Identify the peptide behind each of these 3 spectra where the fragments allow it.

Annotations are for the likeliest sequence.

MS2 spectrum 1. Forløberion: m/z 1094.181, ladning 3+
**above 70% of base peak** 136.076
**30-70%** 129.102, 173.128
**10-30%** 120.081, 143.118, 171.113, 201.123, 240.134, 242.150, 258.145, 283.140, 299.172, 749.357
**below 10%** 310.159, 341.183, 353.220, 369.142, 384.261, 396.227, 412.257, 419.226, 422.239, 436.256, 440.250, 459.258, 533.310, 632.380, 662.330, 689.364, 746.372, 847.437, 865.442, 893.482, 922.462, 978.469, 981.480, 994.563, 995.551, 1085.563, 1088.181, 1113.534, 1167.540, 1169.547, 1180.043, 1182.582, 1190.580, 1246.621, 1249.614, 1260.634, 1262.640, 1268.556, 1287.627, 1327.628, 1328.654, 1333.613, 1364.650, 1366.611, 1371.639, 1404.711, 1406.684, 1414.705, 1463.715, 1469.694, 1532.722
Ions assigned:
mz,ion
120.081,Imm-F
129.102,y_1-H2O
136.076,Imm-Y
746.372,y_12^2
1088.181,precursor-NH3^3
1180.043,b_20^2
1190.580,y_19^2
1249.614,y_10
Top hit: ERQDADGQM[Oxidation]KELQDQLEAEQYFSTLYK isolated at M+1 0.40

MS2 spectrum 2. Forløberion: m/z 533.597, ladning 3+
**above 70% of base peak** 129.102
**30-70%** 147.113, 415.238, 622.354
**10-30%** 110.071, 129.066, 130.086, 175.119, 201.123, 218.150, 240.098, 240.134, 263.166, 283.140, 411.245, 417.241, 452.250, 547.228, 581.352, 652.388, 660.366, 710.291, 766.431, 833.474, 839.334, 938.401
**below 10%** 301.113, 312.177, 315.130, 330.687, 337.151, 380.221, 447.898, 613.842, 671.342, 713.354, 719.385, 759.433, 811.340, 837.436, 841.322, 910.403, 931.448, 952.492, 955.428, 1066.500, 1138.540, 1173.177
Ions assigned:
mz,ion
129.102,y_1-H2O
130.086,y_1-NH3
147.113,y_1
201.123,y_2-NH3
218.150,y_2
315.130,internal-DQA
330.687,y_6^2
380.221,y_7^2
417.241,y_4
547.228,b_4
660.366,y_6
710.291,b_5
759.433,y_7
811.340,a_6
839.334,b_6
910.403,a_7
938.401,b_7
1066.500,b_8
Top hit: C[Carbamidomethyl]RTEYEVKDQAAK isolated at M+1 0.90
Calculated monoisotopic mass: 1596.7566 Da
Share of listed intensity explained: 44%
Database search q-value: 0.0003
Protein's organism: Homo sapiens

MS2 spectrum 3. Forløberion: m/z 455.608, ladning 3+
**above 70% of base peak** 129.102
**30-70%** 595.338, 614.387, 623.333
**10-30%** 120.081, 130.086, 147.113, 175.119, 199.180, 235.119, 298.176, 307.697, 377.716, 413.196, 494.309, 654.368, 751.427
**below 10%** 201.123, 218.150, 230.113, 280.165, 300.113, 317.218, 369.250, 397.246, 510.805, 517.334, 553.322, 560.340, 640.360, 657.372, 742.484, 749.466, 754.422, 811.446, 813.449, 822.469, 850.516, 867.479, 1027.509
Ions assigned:
mz,ion
129.102,y_1-H2O
130.086,y_1-NH3
147.113,y_1
201.123,y_2-NH3
218.150,y_2
280.165,internal-PSL-H2O
298.176,internal-PSL
300.113,b_2
307.697,y_6^2
317.218,y_3
397.246,internal-PSLV
413.196,b_3
517.334,y_5
595.338,a_5
614.387,y_6
623.333,b_5
742.484,y_7
751.427,b_6
Top hit: C[Pyro-carbamidomethyl]RLPLKPSLVAK 0.75

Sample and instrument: Sampled organism(s): Homo sapiens. The study asks how cells balance plasma membrane budding and late endosome fusion in extracellular vesicle release, following up a CRISPRa screen that identified MARCKSL1 as a regulator of CD63 surface display. These runs are gel bands from TurboID proximity biotinylation pull-downs used to find MARCKSL1 interaction partners in human cells. The digest was prepared with trypsin. The method of fragmentation was HCD.